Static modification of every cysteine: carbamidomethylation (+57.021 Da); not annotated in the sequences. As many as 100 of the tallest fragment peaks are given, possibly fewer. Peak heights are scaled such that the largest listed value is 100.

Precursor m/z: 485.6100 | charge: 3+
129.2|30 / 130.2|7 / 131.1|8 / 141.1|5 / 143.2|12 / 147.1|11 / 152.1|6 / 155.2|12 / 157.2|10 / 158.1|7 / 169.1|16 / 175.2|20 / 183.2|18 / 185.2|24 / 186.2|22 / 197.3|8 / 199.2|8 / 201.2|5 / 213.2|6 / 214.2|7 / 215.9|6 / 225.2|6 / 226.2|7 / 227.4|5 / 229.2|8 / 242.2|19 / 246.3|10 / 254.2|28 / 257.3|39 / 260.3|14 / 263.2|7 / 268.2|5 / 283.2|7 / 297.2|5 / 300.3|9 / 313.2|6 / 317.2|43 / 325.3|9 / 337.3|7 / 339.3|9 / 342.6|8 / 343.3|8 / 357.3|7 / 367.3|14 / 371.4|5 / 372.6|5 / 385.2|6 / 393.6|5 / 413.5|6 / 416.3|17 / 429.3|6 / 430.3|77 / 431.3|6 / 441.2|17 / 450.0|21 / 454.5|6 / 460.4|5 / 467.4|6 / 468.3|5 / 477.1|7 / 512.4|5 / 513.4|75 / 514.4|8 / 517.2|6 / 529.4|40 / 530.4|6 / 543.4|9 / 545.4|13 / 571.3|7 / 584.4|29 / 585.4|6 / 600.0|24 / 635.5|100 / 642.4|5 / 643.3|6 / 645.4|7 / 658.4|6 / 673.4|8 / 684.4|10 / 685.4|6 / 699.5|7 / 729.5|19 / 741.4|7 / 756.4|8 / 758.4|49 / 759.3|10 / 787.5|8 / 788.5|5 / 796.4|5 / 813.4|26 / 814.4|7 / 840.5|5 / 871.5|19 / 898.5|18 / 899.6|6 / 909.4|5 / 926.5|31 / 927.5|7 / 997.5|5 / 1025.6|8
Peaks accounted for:
mz,ion
635.5,y12^2
430.3,y4
513.4,b10^2
317.2,y3
529.4,y5
257.3,b3
926.5,b9
813.4,b8
600.0,y11^2
175.2,y1
169.1,b2-17
157.2,y1-18
246.3,y2
543.4,y10^2
229.2,a3 or y2-17
1025.6,b10
756.4,b7
927.5,b9+i
814.4,b8+i
431.3,y4+i
530.4,y5+i
512.4,y5-17
Possible sequences:
#1 GQAIRDDGLVIAAR, probability 0.99
PTMs: none; Precursor error: +5.5 ppm; Backbone bonds with an ion: 10 of 13; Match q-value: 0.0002; From protein: DNA-directed RNA polymerase (SPN3US_0034, G5DEC7); Precursor neutral mass: 1453.808 Da; Residues whose order the peaks leave open: G1-Q2, R5-D7

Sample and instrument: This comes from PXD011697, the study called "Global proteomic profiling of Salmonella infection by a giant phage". The analysed material came from Salmonella phage SPN3US. Conditions of this sample: material: cells; medium: M9CA medium with glucose. Digestion: trypsin. Acquisition instrument: Orbitrap Fusion Lumos. Expect fragment mass errors of up to 0.5 m/z.